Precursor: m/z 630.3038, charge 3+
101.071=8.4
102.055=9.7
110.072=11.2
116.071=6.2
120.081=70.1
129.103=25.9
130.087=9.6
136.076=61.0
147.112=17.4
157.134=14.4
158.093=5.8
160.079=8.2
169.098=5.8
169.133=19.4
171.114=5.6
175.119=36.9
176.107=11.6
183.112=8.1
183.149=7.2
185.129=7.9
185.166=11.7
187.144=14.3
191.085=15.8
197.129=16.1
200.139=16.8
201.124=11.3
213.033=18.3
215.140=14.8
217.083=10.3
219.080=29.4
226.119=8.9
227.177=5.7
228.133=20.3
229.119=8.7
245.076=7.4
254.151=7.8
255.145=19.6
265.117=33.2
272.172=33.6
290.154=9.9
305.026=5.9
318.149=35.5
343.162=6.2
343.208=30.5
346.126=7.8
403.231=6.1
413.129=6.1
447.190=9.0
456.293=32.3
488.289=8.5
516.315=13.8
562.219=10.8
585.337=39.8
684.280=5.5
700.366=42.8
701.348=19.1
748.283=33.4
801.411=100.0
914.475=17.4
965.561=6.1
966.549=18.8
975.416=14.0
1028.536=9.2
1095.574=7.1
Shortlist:
1. M[Oxidation]AVEDADLNITDEIAPR [high, 99%]
PTMs: oxidation on M1
Calculated monoisotopic mass: 1887.8884 Da
Mass error: +0.6 ppm
Backbone bonds with an ion: 14 of 16
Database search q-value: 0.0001
Organism: Bacillus subtilis
Measured neutral mass: 1887.890 Da
Order not fixed by the main ion series: M1-A2, A6-D7
Peak identities:
m/z 801.411: y7
m/z 700.366: y6
m/z 585.337: y5
m/z 175.119: y1
m/z 318.149: b3
m/z 272.172: y2
m/z 748.283: b7
m/z 456.293: y4
m/z 343.208: y3
m/z 219.080: b2
m/z 228.133: internal LN
m/z 255.145: y2-NH3
m/z 200.139: internal LN-CO
m/z 197.129: internal IT-H2O
m/z 191.085: a2
m/z 215.140: internal IT
m/z 157.134: internal IA-CO
m/z 187.144: internal IT-CO
m/z 975.416: b9
m/z 201.124: internal VE-CO
m/z 562.219: b5
m/z 217.083: internal TD
m/z 290.154: a3
m/z 102.055: E immonium
m/z 1028.536: y9
m/z 447.190: b4
m/z 229.119: internal VE
m/z 185.129: internal IA
m/z 346.126: internal TDE
m/z 254.151: b3-CH4SO
m/z 245.076: internal ED
m/z 343.162: internal DLN
m/z 169.098: internal AP
m/z 158.093: y1-NH3
m/z 171.114: internal AV
m/z 684.280: b7-CH4SO

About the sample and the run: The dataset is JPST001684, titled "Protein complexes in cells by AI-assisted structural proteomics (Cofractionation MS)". The biological material was derived from Bacillus subtilis subsp. subtilis str. 168. Recorded for this sample: strain: 168. The proteins underwent trypsin digestion. For these measurements the instrument was Q Exactive.